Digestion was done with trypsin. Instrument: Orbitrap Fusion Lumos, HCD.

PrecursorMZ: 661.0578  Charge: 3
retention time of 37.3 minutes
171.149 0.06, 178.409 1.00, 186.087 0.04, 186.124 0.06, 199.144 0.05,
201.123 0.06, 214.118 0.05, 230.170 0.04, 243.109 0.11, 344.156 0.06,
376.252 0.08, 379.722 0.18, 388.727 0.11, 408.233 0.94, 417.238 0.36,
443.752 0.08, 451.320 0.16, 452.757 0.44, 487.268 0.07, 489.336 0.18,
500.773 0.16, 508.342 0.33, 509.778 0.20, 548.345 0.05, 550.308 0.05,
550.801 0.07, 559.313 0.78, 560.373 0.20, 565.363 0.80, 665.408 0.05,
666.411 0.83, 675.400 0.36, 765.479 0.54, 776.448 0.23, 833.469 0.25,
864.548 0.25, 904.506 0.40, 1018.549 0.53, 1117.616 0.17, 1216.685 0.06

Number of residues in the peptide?
Length: 15 residues.

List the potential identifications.
(tmtpro)-AIADTGANVVVTGGK(tmtpro), high

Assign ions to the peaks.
{"451.320": "y1", "508.342": "y2", "565.363": "y3", "666.411": "y4", "765.479": "y5", "864.548": "y6", "376.252": "b1", "489.336": "b2", "560.373": "b3", "675.400": "b4", "776.448": "b5", "833.469": "b6", "904.506": "b7", "1018.549": "b8", "1117.616": "b9", "1216.685": "b10", "171.149": "int(VV-CO)", "186.087": "int(AN)", "186.124": "int(NV-CO)", "199.144": "int(VV)", "201.123": "int(VT)", "214.118": "int(NV)", "243.109": "int(GAN)", "344.156": "int(TGAN)"}